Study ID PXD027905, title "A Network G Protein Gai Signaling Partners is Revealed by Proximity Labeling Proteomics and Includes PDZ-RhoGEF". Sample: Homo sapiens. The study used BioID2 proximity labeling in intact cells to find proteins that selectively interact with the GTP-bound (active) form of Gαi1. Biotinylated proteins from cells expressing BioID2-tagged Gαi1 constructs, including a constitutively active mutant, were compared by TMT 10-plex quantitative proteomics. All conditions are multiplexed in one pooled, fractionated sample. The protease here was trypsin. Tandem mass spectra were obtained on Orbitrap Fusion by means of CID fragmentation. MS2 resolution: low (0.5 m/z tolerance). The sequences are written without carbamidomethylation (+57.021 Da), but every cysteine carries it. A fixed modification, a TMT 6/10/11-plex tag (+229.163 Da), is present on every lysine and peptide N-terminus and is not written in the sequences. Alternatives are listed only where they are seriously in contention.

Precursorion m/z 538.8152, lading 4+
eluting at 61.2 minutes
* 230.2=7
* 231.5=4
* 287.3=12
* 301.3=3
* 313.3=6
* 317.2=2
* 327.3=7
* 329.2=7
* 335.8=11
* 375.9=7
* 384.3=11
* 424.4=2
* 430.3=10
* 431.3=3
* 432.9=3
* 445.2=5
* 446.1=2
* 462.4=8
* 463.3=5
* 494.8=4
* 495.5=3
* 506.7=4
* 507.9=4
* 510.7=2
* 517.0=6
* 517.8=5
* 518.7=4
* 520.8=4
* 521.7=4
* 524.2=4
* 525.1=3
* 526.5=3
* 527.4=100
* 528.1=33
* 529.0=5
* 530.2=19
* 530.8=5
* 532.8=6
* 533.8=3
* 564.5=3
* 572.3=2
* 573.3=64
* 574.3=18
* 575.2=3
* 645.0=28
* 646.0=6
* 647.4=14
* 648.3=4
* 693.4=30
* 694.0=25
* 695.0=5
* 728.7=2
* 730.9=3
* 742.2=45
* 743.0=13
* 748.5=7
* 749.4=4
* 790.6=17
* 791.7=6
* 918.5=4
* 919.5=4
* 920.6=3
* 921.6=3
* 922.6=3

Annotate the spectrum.
645.0 y9^2 | 430.3 y9^3 | 693.4 y10^2 +P | 742.2 y11^2 +P | 790.6 y12^2 +P | 527.4 y12^3 | 317.2 b1 +S | 445.2 b2 +Q | 573.3 b3 +Q | 287.3 b3^2 | 335.8 b4^2 +P | 384.3 b5^2 +P | 446.1 b2 13C | 574.3 b3 13C

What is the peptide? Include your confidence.
SQQPPPPSQHLPRPK
Estimated confidence: high
Alternative assignments: none in contention

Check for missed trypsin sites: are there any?
No missed sites.

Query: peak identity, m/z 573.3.
The ion b3 gives the peak at m/z 573.3; it corresponds to the first 3 residues (SQQ), charge 1+.

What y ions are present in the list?
y9, y10, y11 and y12.

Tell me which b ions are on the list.
b1, b2, b3, b4 and b5.